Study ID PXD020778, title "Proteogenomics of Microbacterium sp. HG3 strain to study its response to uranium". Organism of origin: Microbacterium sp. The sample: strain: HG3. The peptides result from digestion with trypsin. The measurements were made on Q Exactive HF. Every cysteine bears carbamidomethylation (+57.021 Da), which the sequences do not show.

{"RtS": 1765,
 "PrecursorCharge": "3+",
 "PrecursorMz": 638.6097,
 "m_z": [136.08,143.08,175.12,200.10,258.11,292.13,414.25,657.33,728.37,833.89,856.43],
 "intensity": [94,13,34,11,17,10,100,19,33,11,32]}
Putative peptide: AADAYCDGYAGAANEPAAR [probable, 90%]
Mods: only the fixed ones
Theoretical neutral mass: 1912.8010 Da
Error: +3.3 ppm
Intensity explained: 97%
Bond coverage: 7 of 18
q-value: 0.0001
Order not fixed by the main ion series: A4-A10, G11-A12, N14-E15, P16-A18
Marked peaks: imm. Y 136.08, b2 143.08, y1 175.12, internal-AGA 200.10, b3 258.11, internal-GYA 292.13, y4 414.25, y6 657.33, y7 728.37, y9 856.43